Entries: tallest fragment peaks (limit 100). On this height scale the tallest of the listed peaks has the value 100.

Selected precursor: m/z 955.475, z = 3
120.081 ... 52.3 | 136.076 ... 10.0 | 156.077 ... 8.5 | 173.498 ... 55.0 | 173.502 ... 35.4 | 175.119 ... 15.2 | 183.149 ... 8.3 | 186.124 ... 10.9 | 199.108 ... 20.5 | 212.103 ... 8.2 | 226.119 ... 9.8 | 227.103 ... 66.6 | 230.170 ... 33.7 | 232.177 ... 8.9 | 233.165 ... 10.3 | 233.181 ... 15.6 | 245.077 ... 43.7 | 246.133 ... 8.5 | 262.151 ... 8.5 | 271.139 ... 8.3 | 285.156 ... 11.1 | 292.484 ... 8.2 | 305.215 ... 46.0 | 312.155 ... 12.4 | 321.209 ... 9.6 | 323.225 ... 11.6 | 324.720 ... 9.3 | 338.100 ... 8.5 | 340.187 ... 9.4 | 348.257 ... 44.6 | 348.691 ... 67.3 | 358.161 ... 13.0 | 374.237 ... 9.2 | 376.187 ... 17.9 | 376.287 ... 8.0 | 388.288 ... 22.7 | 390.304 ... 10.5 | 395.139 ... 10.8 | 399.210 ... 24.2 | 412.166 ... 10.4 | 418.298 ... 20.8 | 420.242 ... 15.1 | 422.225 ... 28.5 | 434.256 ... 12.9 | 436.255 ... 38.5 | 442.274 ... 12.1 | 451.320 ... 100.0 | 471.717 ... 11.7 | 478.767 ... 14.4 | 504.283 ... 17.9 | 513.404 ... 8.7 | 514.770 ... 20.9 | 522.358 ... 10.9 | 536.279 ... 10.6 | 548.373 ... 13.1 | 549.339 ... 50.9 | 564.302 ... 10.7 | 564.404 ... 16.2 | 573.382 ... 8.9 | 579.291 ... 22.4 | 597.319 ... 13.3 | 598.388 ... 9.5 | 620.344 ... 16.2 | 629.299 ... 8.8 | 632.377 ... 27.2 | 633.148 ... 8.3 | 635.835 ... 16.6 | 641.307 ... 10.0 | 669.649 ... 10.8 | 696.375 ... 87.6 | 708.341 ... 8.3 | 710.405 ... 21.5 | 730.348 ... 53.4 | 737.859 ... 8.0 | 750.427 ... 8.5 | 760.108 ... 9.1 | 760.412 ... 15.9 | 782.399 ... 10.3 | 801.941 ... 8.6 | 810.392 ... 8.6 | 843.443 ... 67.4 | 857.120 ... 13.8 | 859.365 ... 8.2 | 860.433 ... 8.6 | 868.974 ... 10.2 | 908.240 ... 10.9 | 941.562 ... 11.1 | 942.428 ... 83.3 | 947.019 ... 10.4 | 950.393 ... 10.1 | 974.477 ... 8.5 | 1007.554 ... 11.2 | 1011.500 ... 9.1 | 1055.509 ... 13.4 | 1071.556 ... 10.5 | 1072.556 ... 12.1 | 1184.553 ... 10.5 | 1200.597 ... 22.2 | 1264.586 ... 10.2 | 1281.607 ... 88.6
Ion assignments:
175.12	y1 +R
262.15	y2 +S
399.21	y3 +H
629.30	y5 +TE
730.35	y6 +T
942.43	y8 +PD
471.72	y8^2
1055.51	y9 +L
1184.55	y10 +E
1281.61	y11 +P
641.31	y11^2
1011.50	y18^2
810.39	y21^3 +IM[Oxidation]F
436.26	b1 +[TMTpro]-M
549.34	b2 +I
696.38	b3 +M[Oxidation]
843.44	b4 +F
1071.56	b6 +LD
1200.60	b7 +E
1264.59	y11-NH3
632.38	b3-CH4SO
1007.55	b6-CH4SO
271.14	int(GNV)
285.16	int(LGN)
340.19	int(PEL)
358.16	int(LDE)
376.19	int(FLD)
120.08	F immonium
305.22	cleaved tag
1072.56	b6 13C
Plausible peptides: {"[TMTpro]-MIM[Oxidation]FLDELGNVPELPDTTEHSR": "99%"}
Formula: C118[13C]7H199N29[15N]2O41S2
Calculated monoisotopic mass: 2863.4057 Da
Bonds covered: 15 of 21
Source protein: Ras GTPase-activating protein 1 (Rasa1, P50904)
Position in protein: 958-979
Measured neutral mass: 2863.403 Da

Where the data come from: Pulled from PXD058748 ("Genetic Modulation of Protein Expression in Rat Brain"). Origin (species): Rattus norvegicus. The sample: material: whole brain. The protease used was trypsin. Fragmentation: HCD; instrument: Orbitrap Fusion.